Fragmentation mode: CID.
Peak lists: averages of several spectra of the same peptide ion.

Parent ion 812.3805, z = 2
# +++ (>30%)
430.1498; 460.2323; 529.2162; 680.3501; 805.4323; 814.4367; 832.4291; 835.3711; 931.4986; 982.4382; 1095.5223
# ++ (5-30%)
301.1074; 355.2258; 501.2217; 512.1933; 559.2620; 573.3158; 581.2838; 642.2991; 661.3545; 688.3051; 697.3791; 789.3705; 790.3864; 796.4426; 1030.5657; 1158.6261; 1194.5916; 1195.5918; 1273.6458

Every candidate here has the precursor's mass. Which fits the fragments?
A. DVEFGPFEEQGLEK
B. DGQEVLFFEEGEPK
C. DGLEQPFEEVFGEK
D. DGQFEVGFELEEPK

It's B: DGQEVLFFEEGEPK. b and y ions that find a matching peak: 1 for A, 11 for B, 0 for C and 1 for D.

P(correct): 99%
Marked peaks:
b3+ 301.1074
b4+ 430.1498
a5+ 501.2217
b5-NH3+ 512.1933
b5+ 529.2162
y5+ 559.2620
b6+ 642.2991
y6+ 688.3051
b7+ 789.3705
y7+ 835.3711
y8+ 982.4382
y9+ 1095.5223
y10+ 1194.5916
y10+ M+1 1195.5918